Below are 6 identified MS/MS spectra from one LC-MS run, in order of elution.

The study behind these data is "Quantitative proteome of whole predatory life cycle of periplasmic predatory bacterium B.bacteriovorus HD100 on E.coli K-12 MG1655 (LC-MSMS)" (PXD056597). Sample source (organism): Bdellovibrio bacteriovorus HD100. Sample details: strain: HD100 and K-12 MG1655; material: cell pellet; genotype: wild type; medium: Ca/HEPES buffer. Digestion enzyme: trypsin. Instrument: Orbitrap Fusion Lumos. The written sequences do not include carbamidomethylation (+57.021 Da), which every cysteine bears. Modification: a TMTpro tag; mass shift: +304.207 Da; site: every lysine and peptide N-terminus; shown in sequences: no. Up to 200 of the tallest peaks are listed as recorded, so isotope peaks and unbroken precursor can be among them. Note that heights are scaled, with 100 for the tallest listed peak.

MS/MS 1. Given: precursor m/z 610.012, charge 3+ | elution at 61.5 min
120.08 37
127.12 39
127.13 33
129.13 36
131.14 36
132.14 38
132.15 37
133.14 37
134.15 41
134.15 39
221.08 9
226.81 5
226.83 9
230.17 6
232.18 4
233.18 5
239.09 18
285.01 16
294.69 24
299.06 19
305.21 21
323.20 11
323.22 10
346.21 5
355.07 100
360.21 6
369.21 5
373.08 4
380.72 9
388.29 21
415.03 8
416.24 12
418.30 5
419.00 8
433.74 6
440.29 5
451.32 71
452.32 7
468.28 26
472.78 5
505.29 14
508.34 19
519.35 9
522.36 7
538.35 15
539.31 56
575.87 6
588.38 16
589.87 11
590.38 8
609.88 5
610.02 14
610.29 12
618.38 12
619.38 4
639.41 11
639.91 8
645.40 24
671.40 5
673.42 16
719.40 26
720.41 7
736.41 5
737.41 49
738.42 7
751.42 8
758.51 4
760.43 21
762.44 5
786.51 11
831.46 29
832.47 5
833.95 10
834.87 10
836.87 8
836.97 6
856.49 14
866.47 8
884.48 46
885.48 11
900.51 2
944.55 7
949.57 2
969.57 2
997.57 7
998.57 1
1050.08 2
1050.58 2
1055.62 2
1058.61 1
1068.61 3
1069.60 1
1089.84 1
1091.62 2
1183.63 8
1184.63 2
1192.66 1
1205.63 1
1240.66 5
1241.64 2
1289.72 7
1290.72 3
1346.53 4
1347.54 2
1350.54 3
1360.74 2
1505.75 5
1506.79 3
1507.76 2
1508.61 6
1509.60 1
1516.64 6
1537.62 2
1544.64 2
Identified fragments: [(451.32, "y1 +K"), (588.38, "y2 +H"), (294.69, "y2^2+"), (645.40, "y3 +G"), (323.20, "y3^2+"), (760.43, "y4 +D"), (380.72, "y4^2+"), (831.46, "y5 +A"), (416.24, "y5^2+"), (944.55, "y6 +I"), (472.78, "y6^2+"), (1091.62, "y7 +F"), (1192.66, "y8 +T"), (1289.72, "y9 +P"), (468.28, "b1 +Y"), (539.31, "b2 +A"), (737.41, "b4 +PT"), (884.48, "b5 +F"), (997.57, "b6 +I"), (1068.61, "b7 +A"), (1183.63, "b8 +D"), (1240.66, "b9 +G"), (719.40, "b4-H2O"), (866.47, "b5-H2O"), (440.29, "a1"), (856.49, "a5"), (969.57, "a6"), (610.02, "prec^3+"), (120.08, "imm. F"), (305.21, "cleaved tag"), (127.12, "reporter ion"), (127.13, "reporter ion"), (129.13, "reporter ion"), (131.14, "reporter ion"), (132.14, "reporter ion"), (132.15, "reporter ion"), (133.14, "reporter ion"), (134.15, "reporter ion"), (134.15, "reporter ion"), (452.32, "y1 iso1"), (720.41, "b4-H2O iso1"), (738.42, "b4 iso1"), (832.47, "y5 iso1"), (885.48, "b5 iso1"), (998.57, "b6 iso1"), (1069.60, "b7 iso1"), (1184.63, "b8 iso1"), (1290.72, "y9 iso1")]
Interpretation: YAPTFIADGHK
Posterior probability: 0.99
Bonds covered: 10 of 10
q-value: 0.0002
Taxon: Bdellovibrio bacteriovorus
Neutral mass: 1827.014 Da

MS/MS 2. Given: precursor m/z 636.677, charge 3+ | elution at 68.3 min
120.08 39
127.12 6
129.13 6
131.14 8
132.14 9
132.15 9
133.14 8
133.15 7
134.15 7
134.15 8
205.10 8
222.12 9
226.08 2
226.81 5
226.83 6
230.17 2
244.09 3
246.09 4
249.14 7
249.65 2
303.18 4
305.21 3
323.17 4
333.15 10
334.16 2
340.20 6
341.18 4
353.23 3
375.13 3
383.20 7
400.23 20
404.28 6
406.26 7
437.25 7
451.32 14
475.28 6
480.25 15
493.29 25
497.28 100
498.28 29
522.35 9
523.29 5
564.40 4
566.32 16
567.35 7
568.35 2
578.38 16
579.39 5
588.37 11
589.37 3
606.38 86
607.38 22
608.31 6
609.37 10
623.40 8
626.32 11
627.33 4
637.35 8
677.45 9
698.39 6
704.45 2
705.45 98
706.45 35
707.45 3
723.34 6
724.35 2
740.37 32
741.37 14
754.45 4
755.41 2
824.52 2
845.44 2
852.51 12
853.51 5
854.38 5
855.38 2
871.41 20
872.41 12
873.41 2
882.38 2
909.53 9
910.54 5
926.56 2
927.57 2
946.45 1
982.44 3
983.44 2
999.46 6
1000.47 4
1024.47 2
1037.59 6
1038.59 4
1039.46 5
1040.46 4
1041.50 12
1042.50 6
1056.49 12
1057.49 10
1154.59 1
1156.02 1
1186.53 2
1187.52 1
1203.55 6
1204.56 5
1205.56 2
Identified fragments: [(451.32, "y1 +K"), (522.35, "y2 +A"), (623.40, "y3 +T"), (754.45, "y4 +M"), (404.28, "b1 +V"), (567.35, "b2 +Y"), (698.39, "b3 +M"), (755.41, "b4 +G"), (1041.50, "b7 +NGD"), (1154.59, "b8 +I"), (606.38, "y3-NH3"), (1024.47, "b7-NH3"), (305.21, "cleaved tag"), (127.12, "reporter ion"), (129.13, "reporter ion"), (131.14, "reporter ion"), (132.14, "reporter ion"), (132.15, "reporter ion"), (133.14, "reporter ion"), (133.15, "reporter ion"), (134.15, "reporter ion"), (134.15, "reporter ion"), (568.35, "b2 iso1"), (607.38, "y3-NH3 iso1"), (1042.50, "b7 iso1")]
Interpretation: VYMGNGDIMTAK
Posterior probability: 0.99
Bonds covered: 9 of 11
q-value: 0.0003
Taxon: Bdellovibrio bacteriovorus
Neutral mass: 1907.009 Da
Looks chimeric with: TSLVFGQMNEPPGAR (3+, m/z 636.67): y3 303.18, y4 400.23, b2 493.29, y5 497.28, y6 626.32, b4 705.45, y7 740.37, b5 852.51, y8 871.41, b6 909.53, y9 999.46, b7 1037.59, y10 1056.49, y11 1203.55

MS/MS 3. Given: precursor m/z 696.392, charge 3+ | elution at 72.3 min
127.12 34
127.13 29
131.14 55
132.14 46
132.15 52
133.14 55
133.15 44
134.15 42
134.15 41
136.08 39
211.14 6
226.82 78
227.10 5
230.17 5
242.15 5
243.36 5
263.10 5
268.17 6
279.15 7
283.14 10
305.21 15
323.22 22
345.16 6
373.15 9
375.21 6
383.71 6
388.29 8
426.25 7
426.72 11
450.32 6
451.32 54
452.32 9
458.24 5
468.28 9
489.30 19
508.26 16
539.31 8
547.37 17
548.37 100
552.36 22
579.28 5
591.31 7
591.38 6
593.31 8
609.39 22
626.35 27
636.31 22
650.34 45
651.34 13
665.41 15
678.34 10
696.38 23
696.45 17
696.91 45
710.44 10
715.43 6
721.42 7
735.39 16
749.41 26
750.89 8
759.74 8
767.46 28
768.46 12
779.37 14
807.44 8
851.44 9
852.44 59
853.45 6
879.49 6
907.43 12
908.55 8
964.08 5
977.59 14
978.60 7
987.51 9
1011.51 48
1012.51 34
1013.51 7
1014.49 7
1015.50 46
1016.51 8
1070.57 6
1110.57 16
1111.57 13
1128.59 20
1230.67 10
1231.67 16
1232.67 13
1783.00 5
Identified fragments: [(451.32, "y1 +K"), (552.36, "y2 +T"), (609.39, "y3 +G"), (710.44, "y4 +T"), (767.46, "y5 +G"), (977.59, "y7 +PI"), (489.30, "y7^2+"), (650.34, "b4"), (749.41, "b5 +V"), (1011.51, "b7 +FD"), (1110.57, "b8 +V"), (591.38, "y3-H2O"), (721.42, "a5"), (268.17, "int. PIG"), (305.21, "cleaved tag"), (127.12, "reporter ion"), (127.13, "reporter ion"), (131.14, "reporter ion"), (132.14, "reporter ion"), (132.15, "reporter ion"), (133.14, "reporter ion"), (133.15, "reporter ion"), (134.15, "reporter ion"), (134.15, "reporter ion"), (452.32, "y1 iso1"), (651.34, "b4 iso1"), (768.46, "y5 iso1"), (978.60, "y7 iso1"), (1012.51, "b7 iso1"), (1013.51, "b7 iso2"), (1111.57, "b8 iso1")]
Interpretation: NSSGVFDVPIGTGTK
Posterior probability: 0.99
Bonds covered: 9 of 14
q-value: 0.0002
Taxon: Bdellovibrio bacteriovorus
Neutral mass: 2086.154 Da
Looks chimeric with: YASPEYIQATLPK (3+, m/z 697.07): b2 539.31, y2 548.37, b3 626.35, b5 852.44, b6 1015.50, b7 1128.59

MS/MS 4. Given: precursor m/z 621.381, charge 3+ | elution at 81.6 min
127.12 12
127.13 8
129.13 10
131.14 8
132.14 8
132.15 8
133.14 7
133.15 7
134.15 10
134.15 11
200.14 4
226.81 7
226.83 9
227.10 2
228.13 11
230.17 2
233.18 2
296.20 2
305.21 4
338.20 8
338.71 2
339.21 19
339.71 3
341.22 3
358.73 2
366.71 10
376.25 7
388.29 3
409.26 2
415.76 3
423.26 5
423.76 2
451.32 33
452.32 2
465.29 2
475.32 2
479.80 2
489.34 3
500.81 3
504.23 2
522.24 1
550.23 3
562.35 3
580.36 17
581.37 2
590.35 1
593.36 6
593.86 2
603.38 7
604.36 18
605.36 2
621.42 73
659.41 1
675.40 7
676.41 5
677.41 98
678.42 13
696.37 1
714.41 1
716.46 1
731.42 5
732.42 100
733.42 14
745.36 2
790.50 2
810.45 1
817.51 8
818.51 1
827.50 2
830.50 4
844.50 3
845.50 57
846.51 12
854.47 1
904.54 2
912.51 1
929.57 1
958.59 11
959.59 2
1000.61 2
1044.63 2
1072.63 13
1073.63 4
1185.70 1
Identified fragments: [(451.32, "y1 +K"), (580.36, "y2 +E"), (677.41, "y3 +P"), (339.21, "y3^2+"), (790.50, "y4 +I"), (904.54, "y5 +N"), (376.25, "b1 +A"), (489.34, "b2 +L"), (604.36, "b3 +D"), (675.40, "b4 +A"), (732.42, "b5 +G"), (845.50, "b6 +I"), (958.59, "b7 +L"), (1072.63, "b8 +N"), (562.35, "y2-H2O"), (659.41, "y3-H2O"), (714.41, "b5-H2O"), (827.50, "b6-H2O"), (817.51, "a6"), (1044.63, "a8"), (200.14, "int. LN-CO"), (227.10, "int. PE"), (228.13, "int. LN"), (341.22, "int. ILN"), (305.21, "cleaved tag"), (127.12, "reporter ion"), (127.13, "reporter ion"), (129.13, "reporter ion"), (131.14, "reporter ion"), (132.14, "reporter ion"), (132.15, "reporter ion"), (133.14, "reporter ion"), (133.15, "reporter ion"), (134.15, "reporter ion"), (134.15, "reporter ion"), (339.71, "y3^2+ iso1"), (452.32, "y1 iso1"), (581.37, "y2 iso1"), (605.36, "b3 iso1"), (678.42, "y3 iso1"), (733.42, "b5 iso1"), (818.51, "a6 iso1"), (846.51, "b6 iso1"), (959.59, "b7 iso1"), (1073.63, "b8 iso1")]
Interpretation: ALDAGILNIPEK
Posterior probability: 0.99
Bonds covered: 11 of 11
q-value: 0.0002
Taxon: Bdellovibrio bacteriovorus
Neutral mass: 1861.121 Da

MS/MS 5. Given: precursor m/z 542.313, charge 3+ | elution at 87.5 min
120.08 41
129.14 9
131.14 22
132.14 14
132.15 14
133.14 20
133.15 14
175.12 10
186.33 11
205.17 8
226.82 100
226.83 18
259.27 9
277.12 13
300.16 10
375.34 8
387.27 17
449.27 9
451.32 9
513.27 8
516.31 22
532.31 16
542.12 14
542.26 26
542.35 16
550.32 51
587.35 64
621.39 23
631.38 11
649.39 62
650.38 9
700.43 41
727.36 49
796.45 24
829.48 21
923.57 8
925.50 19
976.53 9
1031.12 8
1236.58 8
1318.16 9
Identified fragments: [(175.12, "y1 +R"), (387.27, "y3 +VL"), (516.31, "y4 +E"), (587.35, "y5 +A"), (700.43, "y6 +I"), (829.48, "y7 +E"), (976.53, "y8 +F"), (550.32, "b3 +TGS"), (649.39, "b4 +V"), (796.45, "b5 +F"), (925.50, "b6 +E"), (532.31, "b3-H2O"), (631.38, "b4-H2O"), (621.39, "a4"), (277.12, "int. FE"), (300.16, "int. AEV"), (120.08, "imm. F"), (129.14, "reporter ion"), (131.14, "reporter ion"), (132.14, "reporter ion"), (132.15, "reporter ion"), (133.14, "reporter ion"), (133.15, "reporter ion"), (650.38, "b4 iso1")]
Interpretation: TGSVFEIAEVLR
Posterior probability: 0.99
Bonds covered: 8 of 11
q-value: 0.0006
Taxon: Bdellovibrio bacteriovorus
Neutral mass: 1623.917 Da

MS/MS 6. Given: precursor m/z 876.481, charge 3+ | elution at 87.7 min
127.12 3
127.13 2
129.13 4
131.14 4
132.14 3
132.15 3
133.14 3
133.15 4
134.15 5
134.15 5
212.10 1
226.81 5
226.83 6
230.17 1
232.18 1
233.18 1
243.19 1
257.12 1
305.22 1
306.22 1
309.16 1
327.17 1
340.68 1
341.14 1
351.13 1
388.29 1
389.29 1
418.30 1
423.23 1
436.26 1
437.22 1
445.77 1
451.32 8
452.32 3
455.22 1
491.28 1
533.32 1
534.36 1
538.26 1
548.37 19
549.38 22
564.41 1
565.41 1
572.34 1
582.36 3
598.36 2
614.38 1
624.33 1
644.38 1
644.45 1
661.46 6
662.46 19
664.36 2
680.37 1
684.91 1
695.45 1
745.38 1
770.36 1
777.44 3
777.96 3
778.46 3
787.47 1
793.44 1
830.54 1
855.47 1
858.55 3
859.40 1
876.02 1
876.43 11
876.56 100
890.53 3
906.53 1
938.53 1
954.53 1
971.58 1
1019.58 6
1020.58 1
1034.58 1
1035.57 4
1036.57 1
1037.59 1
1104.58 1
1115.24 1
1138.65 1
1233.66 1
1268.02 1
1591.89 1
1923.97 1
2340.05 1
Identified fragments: [(451.32, "y1 +K"), (582.36, "y2 +M"), (695.45, "y3 +L"), (938.53, "y5 +DQ"), (1138.65, "y7 +TV"), (680.37, "b3 +M[+15.9949]LD"), (793.44, "b4 +I"), (906.53, "b5 +L"), (1035.57, "b6 +E"), (1233.66, "b8 +PT"), (1019.58, "y6-H2O"), (971.58, "b6-CH4SO"), (305.22, "cleaved tag"), (127.12, "reporter ion"), (127.13, "reporter ion"), (129.13, "reporter ion"), (131.14, "reporter ion"), (132.14, "reporter ion"), (132.15, "reporter ion"), (133.14, "reporter ion"), (133.15, "reporter ion"), (134.15, "reporter ion"), (134.15, "reporter ion"), (306.22, "cleaved tag iso1"), (452.32, "y1 iso1"), (1020.58, "y6-H2O iso1"), (1036.57, "b6 iso1"), (1037.59, "b6 iso2")]
Interpretation: M[+15.9949]LDILEPTQQTVDQLMK
Posterior probability: 0.98
Bonds covered: 10 of 16
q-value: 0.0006
Taxon: Bdellovibrio bacteriovorus
Neutral mass: 2626.421 Da